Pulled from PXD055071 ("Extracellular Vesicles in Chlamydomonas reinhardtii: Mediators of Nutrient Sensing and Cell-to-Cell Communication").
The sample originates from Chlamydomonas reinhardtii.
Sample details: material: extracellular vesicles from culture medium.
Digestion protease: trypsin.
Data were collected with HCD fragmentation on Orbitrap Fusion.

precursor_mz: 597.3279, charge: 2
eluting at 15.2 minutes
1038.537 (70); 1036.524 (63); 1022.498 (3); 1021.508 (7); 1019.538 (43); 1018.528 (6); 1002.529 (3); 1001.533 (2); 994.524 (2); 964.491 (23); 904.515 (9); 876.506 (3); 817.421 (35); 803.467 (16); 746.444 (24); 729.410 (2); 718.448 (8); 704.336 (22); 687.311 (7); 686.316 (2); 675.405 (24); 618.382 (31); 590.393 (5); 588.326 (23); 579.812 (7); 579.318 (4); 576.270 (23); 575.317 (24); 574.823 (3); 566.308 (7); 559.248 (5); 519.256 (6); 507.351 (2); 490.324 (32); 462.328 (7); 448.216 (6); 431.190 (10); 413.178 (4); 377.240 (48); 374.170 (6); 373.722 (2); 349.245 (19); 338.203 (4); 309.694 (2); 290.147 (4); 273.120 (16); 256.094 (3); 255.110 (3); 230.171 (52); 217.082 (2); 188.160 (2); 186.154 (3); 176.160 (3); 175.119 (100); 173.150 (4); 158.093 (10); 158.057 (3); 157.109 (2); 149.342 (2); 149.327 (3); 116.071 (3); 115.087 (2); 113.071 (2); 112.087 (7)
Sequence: (+229.16)-FLQGAGTDR (0.99)
PTMs: a TMT 6/10/11-plex tag on the N-terminus; Chemical formula: C49[13C]4H85N14[15N]O16; Calculated monoisotopic mass: 1192.6403 Da; Precursor mass error: +0.8 ppm; Explained intensity: 69%; Bond coverage: 8 of 8; Protein match: Phototropin (PHOT, Q8LPD9); Organism: Chlamydomonas reinhardtii
Peak annotations:
1038.537 (70) = ?; 1036.524 (63) = ?; 1022.498 (3) = ?; 1021.508 (7) = ?; 1019.538 (43) = b8; 1018.528 (6) = ?; 1002.529 (3) = b8-H2O M+1; 1001.533 (2) = b8-H2O; 994.524 (2) = ?; 964.491 (23) = ?; 904.515 (9) = b7; 876.506 (3) = ?; 817.421 (35) = y8; 803.467 (16) = b6; 746.444 (24) = b5; 729.410 (2) = b5-NH3; 718.448 (8) = a5; 704.336 (22) = y7; 687.311 (7) = y7-NH3; 686.316 (2) = ?; 675.405 (24) = b4; 618.382 (31) = b3; 590.393 (5) = a3; 588.326 (23) = precursor-H2O²⁺; 579.812 (7) = ?; 579.318 (4) = ?; 576.270 (23) = y6; 575.317 (24) = ?; 574.823 (3) = ?; 566.308 (7) = ?; 559.248 (5) = y6-NH3; 519.256 (6) = y5; 507.351 (2) = ?; 490.324 (32) = b2; 462.328 (7) = a2; 448.216 (6) = y4; 431.190 (10) = y4-NH3; 413.178 (4) = ?; 377.240 (48) = b1; 374.170 (6) = y3-NH3; 373.722 (2) = ?; 349.245 (19) = a1; 338.203 (4) = ?; 309.694 (2) = ?; 290.147 (4) = y2; 273.120 (16) = y2-NH3; 256.094 (3) = ?; 255.110 (3) = ?; 230.171 (52) = tag ion; 217.082 (2) = int(TD); 188.160 (2) = ?; 186.154 (3) = ?; 176.160 (3) = ?; 175.119 (100) = y1; 173.150 (4) = ?; 158.093 (10) = y1-NH3; 158.057 (3) = ?; 157.109 (2) = y1-H2O; 149.342 (2) = ?; 149.327 (3) = ?; 116.071 (3) = ?; 115.087 (2) = ?; 113.071 (2) = ?; 112.087 (7) = imm R-NH3